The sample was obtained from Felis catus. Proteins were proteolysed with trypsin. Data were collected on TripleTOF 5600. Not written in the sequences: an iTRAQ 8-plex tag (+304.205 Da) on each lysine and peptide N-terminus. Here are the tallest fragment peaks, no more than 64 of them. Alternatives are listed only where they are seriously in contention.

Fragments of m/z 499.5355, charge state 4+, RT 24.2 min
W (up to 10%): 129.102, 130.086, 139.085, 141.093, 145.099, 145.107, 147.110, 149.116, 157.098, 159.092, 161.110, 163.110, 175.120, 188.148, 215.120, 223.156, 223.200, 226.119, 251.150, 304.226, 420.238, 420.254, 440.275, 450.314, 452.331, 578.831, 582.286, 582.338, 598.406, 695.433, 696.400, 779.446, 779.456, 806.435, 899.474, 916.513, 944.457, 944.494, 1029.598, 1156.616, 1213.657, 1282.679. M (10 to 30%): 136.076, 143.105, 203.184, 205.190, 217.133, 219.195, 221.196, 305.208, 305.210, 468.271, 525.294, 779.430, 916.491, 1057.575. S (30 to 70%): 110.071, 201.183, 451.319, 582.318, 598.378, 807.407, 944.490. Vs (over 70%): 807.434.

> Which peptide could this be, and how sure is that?
#1 YGGPQHIVGSPFK, probability 99%

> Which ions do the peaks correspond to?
{"H immonium": 110.07, "int(VG-CO)": 129.10, "Y immonium": 136.08, "int(VG)": 157.10, "int(HI-CO)": 223.16, "int(PQ)": 226.12, "int(HI)": 251.15, "intact tag": 305.21, "y5^2": 420.25, "a1": 440.28, "y1": 451.32, "b1": 468.27, "b2": 525.29, "b8^2": 578.83, "b3": 582.32, "y2": 598.38, "y3": 695.43, "a5": 779.43, "b5": 807.43, "a6": 916.49, "b6": 944.49, "b7": 1057.58, "b9": 1213.66, "b10-H2O": 1282.68}

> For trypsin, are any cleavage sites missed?
Missed sites: 0.

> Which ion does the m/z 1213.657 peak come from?
Assignment for m/z 1213.657: b9, i.e. the first 9 residues (YGGPQHIVG), charge 1+.

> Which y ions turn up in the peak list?
y1, y2, y3 and y5.

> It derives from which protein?
Calponin-homology (CH) domain-containing protein (FLNC, A0ABI7X0H7), residues 2593 to 2605.